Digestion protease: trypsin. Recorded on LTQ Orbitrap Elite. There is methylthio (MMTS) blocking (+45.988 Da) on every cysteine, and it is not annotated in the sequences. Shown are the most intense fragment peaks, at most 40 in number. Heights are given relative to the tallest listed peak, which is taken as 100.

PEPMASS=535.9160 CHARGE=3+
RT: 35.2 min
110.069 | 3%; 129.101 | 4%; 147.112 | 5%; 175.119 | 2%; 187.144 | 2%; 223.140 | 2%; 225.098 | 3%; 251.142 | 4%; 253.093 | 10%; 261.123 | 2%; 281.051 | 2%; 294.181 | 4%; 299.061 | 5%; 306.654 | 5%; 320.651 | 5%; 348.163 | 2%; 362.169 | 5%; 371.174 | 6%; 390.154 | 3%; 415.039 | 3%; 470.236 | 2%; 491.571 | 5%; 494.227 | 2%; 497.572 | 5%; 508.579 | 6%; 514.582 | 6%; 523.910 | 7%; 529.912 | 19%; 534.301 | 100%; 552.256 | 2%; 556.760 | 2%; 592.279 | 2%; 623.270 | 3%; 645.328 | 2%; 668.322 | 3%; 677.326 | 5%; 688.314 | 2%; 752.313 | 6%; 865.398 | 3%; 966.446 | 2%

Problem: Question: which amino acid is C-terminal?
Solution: Lysine, written K.

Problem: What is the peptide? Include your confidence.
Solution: DHHLHTLEEAM[Oxidation]EK, probability 0.99

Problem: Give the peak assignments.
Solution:
m/z 110.07: Imm-H
m/z 129.10: y1-H2O
m/z 147.11: y1
m/z 225.10: a2
m/z 253.09: b2
m/z 320.65: b5++
m/z 362.17: b6-H2O++
m/z 371.17: b6++
m/z 390.15: b3
m/z 494.23: y4
m/z 497.57: y12+++
m/z 514.58: prec-CH4SO+++
m/z 529.91: prec-H2O+++
m/z 552.26: y9++
m/z 556.76: b9++
m/z 592.28: b10++
m/z 623.27: y5
m/z 645.33: y11-CH4SO++
m/z 668.32: y11-H2O++
m/z 677.33: y11++
m/z 688.31: y6-CH4SO
m/z 752.31: y6
m/z 865.40: y7
m/z 966.45: y8